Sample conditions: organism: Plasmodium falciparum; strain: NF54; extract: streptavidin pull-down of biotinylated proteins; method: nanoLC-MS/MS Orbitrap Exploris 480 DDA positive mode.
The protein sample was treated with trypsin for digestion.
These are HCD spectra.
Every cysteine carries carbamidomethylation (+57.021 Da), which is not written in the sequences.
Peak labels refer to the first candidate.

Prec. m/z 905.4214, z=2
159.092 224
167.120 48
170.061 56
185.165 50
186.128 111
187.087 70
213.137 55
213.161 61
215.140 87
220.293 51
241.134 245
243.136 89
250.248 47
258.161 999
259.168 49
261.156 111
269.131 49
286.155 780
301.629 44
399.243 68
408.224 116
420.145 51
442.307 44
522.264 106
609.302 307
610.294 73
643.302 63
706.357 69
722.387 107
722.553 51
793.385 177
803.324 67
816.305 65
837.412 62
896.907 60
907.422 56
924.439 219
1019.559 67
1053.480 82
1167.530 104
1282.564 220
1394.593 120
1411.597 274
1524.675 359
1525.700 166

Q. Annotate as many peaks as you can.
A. 261.156 (y2 +NK), 408.224 (y3 +F), 522.264 (y4 +N), 609.302 (y5 +S), 722.387 (y6 +I), 837.412 (y7 +D), 924.439 (y8 +S), 1053.480 (y9 +E), 1167.530 (y10 +N), 1282.564 (y11 +D), 1411.597 (y12 +E), 1524.675 (y13 +I), 286.155 (b2 +WV), 399.243 (b3 +I), 643.302 (b5 +ED), 907.422 (y8-NH3), 1394.593 (y12-NH3), 258.161 (a2), 896.907 (precursor-NH3^2+), 185.165 (int VI-CO), 213.161 (int VI), 215.140 (int IE-CO), 243.136 (int IE), 159.092 (Imm-W)

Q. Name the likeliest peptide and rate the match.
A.
#1 WVIEDNESDISNFNK | 99%

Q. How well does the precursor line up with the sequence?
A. The theoretical value, m/z 905.4181, yields a relative error of +3.6 ppm.